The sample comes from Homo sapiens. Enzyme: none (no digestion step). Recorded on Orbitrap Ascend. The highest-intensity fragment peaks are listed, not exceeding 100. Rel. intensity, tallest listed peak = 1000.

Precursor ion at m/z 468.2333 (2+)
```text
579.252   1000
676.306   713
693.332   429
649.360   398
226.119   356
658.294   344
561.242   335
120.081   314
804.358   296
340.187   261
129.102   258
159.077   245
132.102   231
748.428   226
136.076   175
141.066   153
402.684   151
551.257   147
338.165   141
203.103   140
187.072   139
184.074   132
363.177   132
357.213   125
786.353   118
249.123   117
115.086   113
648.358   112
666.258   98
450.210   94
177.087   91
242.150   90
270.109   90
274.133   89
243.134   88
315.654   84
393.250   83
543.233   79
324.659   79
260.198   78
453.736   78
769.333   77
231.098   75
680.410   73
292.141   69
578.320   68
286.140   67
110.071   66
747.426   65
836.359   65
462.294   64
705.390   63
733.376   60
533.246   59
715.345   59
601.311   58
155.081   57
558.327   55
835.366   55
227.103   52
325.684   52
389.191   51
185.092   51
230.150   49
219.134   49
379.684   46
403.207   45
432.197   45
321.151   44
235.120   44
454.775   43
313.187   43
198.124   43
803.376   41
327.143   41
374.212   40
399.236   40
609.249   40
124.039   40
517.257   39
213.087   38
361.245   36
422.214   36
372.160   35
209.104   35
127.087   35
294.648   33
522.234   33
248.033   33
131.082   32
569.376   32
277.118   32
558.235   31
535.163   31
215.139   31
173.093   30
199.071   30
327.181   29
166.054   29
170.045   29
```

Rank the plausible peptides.
GPHASEPQL
Confidence in the match: confident

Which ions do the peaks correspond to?
b6 (579.252) | b7 (676.306) | b7-H2O (658.294) | b6-H2O (561.242) | b8 (804.358) | y3-NH3 (340.187) | y1 (132.102) | b8++ (402.684) | a6 (551.257) | b4 (363.177) | y3 (357.213) | b8-H2O (786.353) | b5 (450.210) | y2-H2O (242.150) | b3-H2O (274.133) | y2-NH3 (243.134) | b3 (292.141) | imm. H (110.071) | b2 (155.081) | b5-H2O (432.197) | a5 (422.214) | a2 (127.087) | internal PHASE (522.234)
Looks chimeric with: GEVADTTKL/2 at m/z 467.25, with b2 (187.072) | y2 (260.198) | b3 (286.140) | y3 (361.245) | y4 (462.294) | y6 (648.358) | y7 (747.426)